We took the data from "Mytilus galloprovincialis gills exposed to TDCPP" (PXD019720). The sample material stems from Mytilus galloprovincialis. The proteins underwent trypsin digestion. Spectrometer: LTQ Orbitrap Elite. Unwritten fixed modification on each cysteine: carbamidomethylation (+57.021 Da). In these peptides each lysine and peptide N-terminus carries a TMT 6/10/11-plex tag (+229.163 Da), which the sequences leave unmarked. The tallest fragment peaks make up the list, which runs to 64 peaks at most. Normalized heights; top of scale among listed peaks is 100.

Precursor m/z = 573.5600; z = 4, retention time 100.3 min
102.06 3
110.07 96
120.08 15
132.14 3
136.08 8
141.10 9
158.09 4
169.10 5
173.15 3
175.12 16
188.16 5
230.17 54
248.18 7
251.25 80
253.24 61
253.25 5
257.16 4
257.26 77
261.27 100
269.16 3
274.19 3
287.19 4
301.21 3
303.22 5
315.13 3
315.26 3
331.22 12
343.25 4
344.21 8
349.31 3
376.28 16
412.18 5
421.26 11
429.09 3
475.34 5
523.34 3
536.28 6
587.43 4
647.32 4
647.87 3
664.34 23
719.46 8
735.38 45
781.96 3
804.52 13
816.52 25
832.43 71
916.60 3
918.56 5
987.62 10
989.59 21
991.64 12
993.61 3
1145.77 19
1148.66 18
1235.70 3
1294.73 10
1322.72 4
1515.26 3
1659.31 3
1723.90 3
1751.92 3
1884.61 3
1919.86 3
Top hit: KLGFEDSSHPAQDFVR
Match probability: 99%
Could also be: n/a
Modified residues: only the fixed ones; Formula: C97[13C]8H161N25[15N]2O30; Intensity explained: 40%; Cleavages seen: 11 of 15; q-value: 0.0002; Source protein: Engulfment and cell motility protein 1 (MGAL_10B041568, A0A8B6HTE6); Species: Mytilus galloprovincialis; Order not fixed by the main ion series: L2-D6
Ions assigned: 102.06 = imm(E); 110.07 = imm(H); 120.08 = imm(F); 158.09 = y1-NH3; 175.12 = y1; 230.17 = intact tag; 257.16 = y2-NH3; 274.19 = y2; 315.13 = internal AQD; 412.18 = internal PAQD; 421.26 = y3; 536.28 = y4; 587.43 = b1; 647.32 = y5-NH3; 664.34 = y5; 735.38 = y6; 832.43 = y7; 1148.66 = b6; 1235.70 = b7; 1322.72 = b8